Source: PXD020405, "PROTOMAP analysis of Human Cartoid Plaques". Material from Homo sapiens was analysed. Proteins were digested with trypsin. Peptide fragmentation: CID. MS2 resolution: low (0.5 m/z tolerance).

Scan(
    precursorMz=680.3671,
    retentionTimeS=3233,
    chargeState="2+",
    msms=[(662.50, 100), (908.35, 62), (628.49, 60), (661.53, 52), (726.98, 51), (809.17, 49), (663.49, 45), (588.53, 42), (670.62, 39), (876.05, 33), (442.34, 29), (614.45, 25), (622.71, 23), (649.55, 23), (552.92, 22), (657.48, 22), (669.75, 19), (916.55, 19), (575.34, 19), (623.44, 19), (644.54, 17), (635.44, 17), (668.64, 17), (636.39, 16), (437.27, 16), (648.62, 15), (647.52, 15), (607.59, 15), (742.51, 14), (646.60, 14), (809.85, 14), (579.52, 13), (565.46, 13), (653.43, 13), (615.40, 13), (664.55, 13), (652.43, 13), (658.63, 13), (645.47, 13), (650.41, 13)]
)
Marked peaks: {"y9^2": 552.92, "y10^2": 588.53, "y5": 614.45, "y5 iso1": 615.40, "y6": 742.51, "y7": 916.55}
Plausible peptides:
#1 ALASTC(pam)KPELQK, 0.40
#2 something unlisted, 0.60
Observed mass: 1358.720 Da